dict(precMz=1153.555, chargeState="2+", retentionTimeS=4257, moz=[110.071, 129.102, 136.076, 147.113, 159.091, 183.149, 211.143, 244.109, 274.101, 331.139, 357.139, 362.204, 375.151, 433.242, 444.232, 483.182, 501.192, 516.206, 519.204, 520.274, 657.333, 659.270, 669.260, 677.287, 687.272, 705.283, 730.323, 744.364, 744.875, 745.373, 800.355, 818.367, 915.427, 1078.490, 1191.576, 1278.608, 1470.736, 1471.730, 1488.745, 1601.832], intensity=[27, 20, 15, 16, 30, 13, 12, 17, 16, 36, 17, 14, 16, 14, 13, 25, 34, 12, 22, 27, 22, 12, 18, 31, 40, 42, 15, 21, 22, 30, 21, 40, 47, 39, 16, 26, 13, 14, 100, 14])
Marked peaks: 110.071 immonium H, 129.102 y1-H2O, 136.076 immonium Y, 147.113 y1, 159.091 immonium W, 183.149 internal LP-CO, 211.143 internal LP, 244.109 internal GW, 274.101 b3, 331.139 internal SGW, 357.139 b4-H2O, 362.204 y4, 375.151 b4, 433.242 y5, 501.192 b6-H2O, 519.204 b6, 520.274 y6, 657.333 y7, 677.287 a7, 687.272 b7-H2O, 705.283 b7, 744.364 y8, 744.875 y15 2+, 745.373 y15 2+ M+1, 800.355 b8-H2O, 818.367 b8, 915.427 b9, 1078.490 y11, 1191.576 y12, 1278.608 y13, 1470.736 y15-H2O, 1471.730 y15-NH3, 1488.745 y15, 1601.832 y16
Sequence: SDATSGWLPLSLYGNSHSAGSAK, 99%
Modified residues: none
Chemical formula: C100H152N28O35
Theoretical neutral mass: 2305.0975 Da
Cleavages seen: 15 of 22
Residues the ladder does not order: S1-A3, S5-G6, Y13-N15, G20-A22

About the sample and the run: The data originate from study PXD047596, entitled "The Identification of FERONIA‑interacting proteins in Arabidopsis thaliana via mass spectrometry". Organism(s): Arabidopsis thaliana. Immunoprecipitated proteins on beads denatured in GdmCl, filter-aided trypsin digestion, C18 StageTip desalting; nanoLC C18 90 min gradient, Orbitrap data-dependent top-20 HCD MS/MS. The proteins underwent trypsin digestion. Instrument: Q Exactive HF-X (fragmentation by HCD).